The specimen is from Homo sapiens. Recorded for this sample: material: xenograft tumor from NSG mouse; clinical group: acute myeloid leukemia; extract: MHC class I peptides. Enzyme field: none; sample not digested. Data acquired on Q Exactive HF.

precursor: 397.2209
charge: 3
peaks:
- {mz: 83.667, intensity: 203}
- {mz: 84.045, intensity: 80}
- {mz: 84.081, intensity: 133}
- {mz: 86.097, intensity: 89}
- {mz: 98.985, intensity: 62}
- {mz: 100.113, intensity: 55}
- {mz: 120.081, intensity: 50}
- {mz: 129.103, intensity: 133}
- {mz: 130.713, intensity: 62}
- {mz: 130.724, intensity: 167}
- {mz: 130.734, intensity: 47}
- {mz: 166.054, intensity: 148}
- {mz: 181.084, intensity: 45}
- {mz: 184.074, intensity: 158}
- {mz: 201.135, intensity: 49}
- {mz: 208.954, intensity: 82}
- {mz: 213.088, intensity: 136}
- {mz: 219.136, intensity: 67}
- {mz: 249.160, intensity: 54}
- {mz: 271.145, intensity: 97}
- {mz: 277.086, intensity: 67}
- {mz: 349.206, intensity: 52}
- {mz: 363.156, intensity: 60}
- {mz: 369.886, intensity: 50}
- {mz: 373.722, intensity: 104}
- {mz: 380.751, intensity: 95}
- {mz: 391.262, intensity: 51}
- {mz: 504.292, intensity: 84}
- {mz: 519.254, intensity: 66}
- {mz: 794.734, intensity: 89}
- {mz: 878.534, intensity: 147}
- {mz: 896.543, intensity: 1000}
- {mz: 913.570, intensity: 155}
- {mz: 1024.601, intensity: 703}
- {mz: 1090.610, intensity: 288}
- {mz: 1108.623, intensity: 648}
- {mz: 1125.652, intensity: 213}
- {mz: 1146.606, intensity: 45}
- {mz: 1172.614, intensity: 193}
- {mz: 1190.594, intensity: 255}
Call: RRLKVQDQM[Oxidation]
Probability correct: 0.90
Modified residues: oxidation on M9 | Elemental formula: C48H88N18O15S | Monoisotopic mass: 1188.6397 Da | Mass error: +1.0 ppm | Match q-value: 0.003 | Source protein: Nucleoporin p54 (NUP54, Q7Z3B4) | Protein's organism: Homo sapiens | Observed mass: 1188.641 Da | Order taken from the database: R1-Q6
Fragment annotation: b(7) = 896.543 | b(8) = 1024.601 | y(1) = 166.054 | b(7)-18 = 878.534 | K-17 immonium = 84.081 | L/I immonium = 86.097 | b(8)-17^2 = 504.292 | Q-17 immonium = 84.045 | y(2)-17 = 277.086 | b(6)^2 = 391.262